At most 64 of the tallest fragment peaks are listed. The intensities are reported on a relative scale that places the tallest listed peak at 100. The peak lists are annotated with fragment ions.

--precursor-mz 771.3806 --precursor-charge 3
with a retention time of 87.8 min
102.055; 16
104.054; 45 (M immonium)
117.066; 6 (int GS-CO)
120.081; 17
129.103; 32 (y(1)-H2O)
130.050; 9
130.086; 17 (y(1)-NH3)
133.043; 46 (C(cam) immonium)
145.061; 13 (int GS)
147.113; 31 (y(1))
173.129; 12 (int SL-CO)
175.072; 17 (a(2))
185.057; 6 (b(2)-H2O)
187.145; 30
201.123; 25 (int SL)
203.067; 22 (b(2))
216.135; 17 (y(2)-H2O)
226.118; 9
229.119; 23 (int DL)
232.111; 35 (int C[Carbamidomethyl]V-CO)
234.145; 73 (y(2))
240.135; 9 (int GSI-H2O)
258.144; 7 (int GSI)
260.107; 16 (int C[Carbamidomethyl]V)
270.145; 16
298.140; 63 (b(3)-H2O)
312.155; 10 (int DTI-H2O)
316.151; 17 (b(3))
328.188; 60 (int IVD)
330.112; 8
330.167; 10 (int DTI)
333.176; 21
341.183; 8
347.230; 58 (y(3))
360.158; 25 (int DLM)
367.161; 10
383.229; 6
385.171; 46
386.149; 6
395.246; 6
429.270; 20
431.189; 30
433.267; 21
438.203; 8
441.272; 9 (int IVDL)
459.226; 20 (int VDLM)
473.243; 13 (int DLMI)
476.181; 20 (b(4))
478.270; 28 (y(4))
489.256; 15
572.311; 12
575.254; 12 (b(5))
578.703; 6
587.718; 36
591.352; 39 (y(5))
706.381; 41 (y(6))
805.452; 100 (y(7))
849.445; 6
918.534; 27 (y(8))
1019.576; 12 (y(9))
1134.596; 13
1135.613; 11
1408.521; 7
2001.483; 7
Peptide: DSLC[Carbamidomethyl]VGSITNMDTIVDLMISK (prob. 0.99)
PTMs: carbamidomethylation on C4
Mass error: +3.9 ppm
Explained intensity: 72%
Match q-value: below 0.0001
Protein: Selenium metabolism protein YedF (yedF, A0A0B7GUF4)
Location: 169-189
Measured neutral mass: 2311.120 Da
Order taken from the database: D1-S2, G6-D12

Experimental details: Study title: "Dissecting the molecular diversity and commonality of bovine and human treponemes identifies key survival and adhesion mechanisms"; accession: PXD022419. The enzyme used for digestion was trypsin. Instrument for these spectra: Q Exactive.